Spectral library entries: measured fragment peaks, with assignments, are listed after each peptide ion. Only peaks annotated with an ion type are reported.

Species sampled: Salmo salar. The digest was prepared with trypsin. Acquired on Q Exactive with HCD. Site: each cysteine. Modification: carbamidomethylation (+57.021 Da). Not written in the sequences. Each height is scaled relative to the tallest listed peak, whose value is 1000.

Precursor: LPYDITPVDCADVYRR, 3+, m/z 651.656
112.088 57 "imm R-NH3"
136.076 419 "imm Y"
175.119 438 "y1"
183.149 479 "a2"
201.123 94 "int(DI-CO)"
211.144 322 "b2"
229.117 104 "int(DI)"
233.128 1000 "int(PY-CO)"
261.123 244 "int(PY)"
279.098 94 "int(YD)"
297.180 150 "y4++"
312.156 200 "int(PVD)"
376.151 548 "int(PYD)"
461.239 69 "a4"
470.228 777 "y7++"
489.234 195 "b4"
493.232 63 "int(YDIT)"
494.285 62 "y3"
527.741 88 "y8++"
593.351 192 "y4"
613.959 209 "y15+++"
616.795 64 "y10-H2O++"
625.801 950 "y10++"
658.249 162 "int(PVDCAD)"
667.814 96 "y11-NH3++"
676.324 419 "y11++"
732.867 617 "y12++"
781.861 71 "y13-NH3++"
790.383 875 "y13++"
871.915 770 "y14++"
939.448 56 "y7"
How sure: almost certain